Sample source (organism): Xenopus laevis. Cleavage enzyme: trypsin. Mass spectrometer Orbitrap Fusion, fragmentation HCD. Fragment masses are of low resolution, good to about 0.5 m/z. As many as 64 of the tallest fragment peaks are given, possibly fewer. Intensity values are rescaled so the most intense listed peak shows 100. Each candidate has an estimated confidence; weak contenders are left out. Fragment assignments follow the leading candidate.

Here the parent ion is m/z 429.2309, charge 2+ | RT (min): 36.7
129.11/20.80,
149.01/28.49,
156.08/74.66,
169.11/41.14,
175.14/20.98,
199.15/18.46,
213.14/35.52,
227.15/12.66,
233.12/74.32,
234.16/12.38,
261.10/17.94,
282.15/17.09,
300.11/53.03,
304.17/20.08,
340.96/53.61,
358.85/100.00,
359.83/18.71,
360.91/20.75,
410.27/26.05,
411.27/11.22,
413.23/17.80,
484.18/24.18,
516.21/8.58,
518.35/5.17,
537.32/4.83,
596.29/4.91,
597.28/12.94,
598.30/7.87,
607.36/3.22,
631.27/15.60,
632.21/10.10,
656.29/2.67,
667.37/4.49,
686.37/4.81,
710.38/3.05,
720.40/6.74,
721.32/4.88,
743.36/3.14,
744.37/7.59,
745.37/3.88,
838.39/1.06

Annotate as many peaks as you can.
y1 = 156.08, y2 = 213.14, y3 = 300.11, y4 = 413.23, y5 = 484.18, y6 = 597.28, y7 = 710.38, b2 = 261.10, y3-H2O = 282.15, a2 = 233.12

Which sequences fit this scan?
M[Oxidation]LLAISGH - 99%

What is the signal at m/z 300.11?
That peak, m/z 300.11, is y3: the last 3 residues (SGH), charge 1+.

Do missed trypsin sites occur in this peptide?
No missed sites.

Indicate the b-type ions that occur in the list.
b2.

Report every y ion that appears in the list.
y1, y2, y3, y4, y5, y6 and y7.